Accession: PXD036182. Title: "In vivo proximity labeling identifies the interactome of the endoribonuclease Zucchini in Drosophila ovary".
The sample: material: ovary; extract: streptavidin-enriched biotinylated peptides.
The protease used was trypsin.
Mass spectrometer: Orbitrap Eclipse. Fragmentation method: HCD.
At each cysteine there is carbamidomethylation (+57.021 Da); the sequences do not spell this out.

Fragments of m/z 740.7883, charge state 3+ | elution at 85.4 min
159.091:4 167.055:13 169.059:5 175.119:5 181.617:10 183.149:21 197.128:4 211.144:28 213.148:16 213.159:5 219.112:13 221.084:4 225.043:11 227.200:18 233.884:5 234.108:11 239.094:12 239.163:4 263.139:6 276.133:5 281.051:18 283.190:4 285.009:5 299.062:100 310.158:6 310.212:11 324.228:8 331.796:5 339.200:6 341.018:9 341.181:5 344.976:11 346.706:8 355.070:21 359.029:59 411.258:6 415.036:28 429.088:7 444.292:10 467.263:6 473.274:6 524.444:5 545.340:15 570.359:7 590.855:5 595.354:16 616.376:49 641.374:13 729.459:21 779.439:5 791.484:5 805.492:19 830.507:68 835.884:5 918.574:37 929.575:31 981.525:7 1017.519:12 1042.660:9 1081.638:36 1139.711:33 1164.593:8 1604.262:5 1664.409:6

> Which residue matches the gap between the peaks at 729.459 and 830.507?
The gap equals 101.048 and corresponds to threonine (T), which has a residue mass of 101.048.

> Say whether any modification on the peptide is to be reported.
The answer is no.

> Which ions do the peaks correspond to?
175.119: y1 +R
444.292: y4 +GVI
545.340: y5 +T
616.376: y6 +A
729.459: y7 +I
830.507: y8 +T
929.575: y9 +V
1042.660: y10 +L
1139.711: y11 +P
570.359: y11++
595.354: b5
346.706: b6++ +P
805.492: b7 +L
918.574: b8 +I
1081.638: b9 +Y
310.212: internal PLV
324.228: internal PLI
339.200: internal PQL
411.258: internal PLVT
467.263: internal PQLQ
473.274: internal YPLV

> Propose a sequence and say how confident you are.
{"KPQLQPLIYPLVTIATGVIR": "99%"}

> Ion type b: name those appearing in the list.
b5, b6, b7, b8 and b9.

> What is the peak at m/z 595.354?
The identity of the m/z 595.354 peak is b5: the first 5 residues (KPQLQ), charge 1+.